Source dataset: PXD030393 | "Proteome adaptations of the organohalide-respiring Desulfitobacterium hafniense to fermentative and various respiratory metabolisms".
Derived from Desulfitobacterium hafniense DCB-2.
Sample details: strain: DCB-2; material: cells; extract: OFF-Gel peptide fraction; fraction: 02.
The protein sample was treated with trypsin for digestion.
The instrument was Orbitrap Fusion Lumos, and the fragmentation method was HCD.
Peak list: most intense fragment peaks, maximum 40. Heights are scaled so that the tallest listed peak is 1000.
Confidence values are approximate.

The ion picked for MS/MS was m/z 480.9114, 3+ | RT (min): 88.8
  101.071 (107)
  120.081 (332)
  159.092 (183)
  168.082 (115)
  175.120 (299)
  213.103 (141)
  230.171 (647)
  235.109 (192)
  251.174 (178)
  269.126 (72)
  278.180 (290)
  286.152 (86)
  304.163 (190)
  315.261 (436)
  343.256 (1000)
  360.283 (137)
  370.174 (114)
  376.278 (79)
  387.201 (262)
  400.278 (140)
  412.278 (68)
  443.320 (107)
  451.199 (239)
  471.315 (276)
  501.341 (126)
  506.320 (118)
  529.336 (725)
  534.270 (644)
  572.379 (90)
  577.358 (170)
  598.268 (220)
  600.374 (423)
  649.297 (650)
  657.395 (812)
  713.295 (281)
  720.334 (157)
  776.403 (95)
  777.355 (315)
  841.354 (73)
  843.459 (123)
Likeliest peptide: [TMT6plex]-IWAGADFM[Oxidation]ER (almost certain, 99%)
Mods: a TMT 6/10/11-plex tag on the N-terminus and oxidation on M8
Calculated monoisotopic mass: 1439.7070 Da
Error: +3.7 ppm
Bond coverage: 9 of 9
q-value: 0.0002
Protein match: NADH-quinone oxidoreductase subunit C (nuoC, B8FRK5)
Residues whose order the peaks leave open: none
Fragment annotation: y1 175.120; y2 304.163; y3 451.199; y4 598.268; y5 713.295; y7 841.354; b1 343.256; b2 529.336; b3 600.374; b4 657.395; b6 843.459; y2-H2O 286.152; y3-CH4SO 387.201; y4-CH4SO 534.270; y5-CH4SO 649.297; y6-CH4SO 720.334; y7-CH4SO 777.355; a1 315.261; a2 501.341; a3 572.379; F immonium 120.081; W immonium 159.092; intact tag 230.171